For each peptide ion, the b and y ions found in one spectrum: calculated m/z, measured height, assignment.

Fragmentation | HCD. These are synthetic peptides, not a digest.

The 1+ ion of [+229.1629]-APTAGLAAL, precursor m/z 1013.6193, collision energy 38
203.139 2 y2
274.176 1 y3
301.207 100 b1
398.260 9 b2
499.308 26 b3
570.345 25 b4
627.366 56 b5
713.419 4 y8
740.450 34 b6
811.488 24 b7
882.525 6 b8

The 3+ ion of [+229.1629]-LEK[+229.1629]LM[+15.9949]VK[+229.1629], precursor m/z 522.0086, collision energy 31
343.254 50 b1
376.276 75 y1
415.281 75 b3^2
471.823 100 b4^2
472.297 75 b2
475.344 62 y2
545.341 62 b5^2
546.864 50 y5^2
594.875 38 b6^2
611.386 75 y6^2
622.380 25 y3
735.464 25 y4

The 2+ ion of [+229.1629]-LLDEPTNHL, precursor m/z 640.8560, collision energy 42
269.161 39 y2
343.254 38 b1
383.204 5 y3
456.338 22 b2
484.251 1 y4
571.365 100 b3
575.309 1 b8^2
581.304 4 y5
700.408 69 b4
797.461 6 b5
898.508 9 b6
1012.551 11 b7

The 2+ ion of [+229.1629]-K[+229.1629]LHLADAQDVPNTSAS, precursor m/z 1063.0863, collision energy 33
365.167 2 y4
576.262 30 y6
587.428 6 b1
668.411 10 b8^2
675.331 3 y7
700.512 5 b2
725.925 100 b9^2
775.459 40 b10^2
823.985 3 b11^2
837.571 7 b3
881.007 4 b12^2
931.530 2 b13^2
950.655 5 b4
975.046 2 b14^2
1010.565 2 b15^2
1021.692 3 b5
1136.719 11 b6
1207.756 3 b7
1335.815 3 b8
1450.842 19 b9
1549.910 11 b10

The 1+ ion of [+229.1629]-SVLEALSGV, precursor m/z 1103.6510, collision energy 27
317.202 6 b1
416.271 20 b2
529.355 28 b3
658.397 56 b4
688.388 2 y7
729.434 77 b5
842.518 100 b6
929.551 62 b7
986.572 17 b8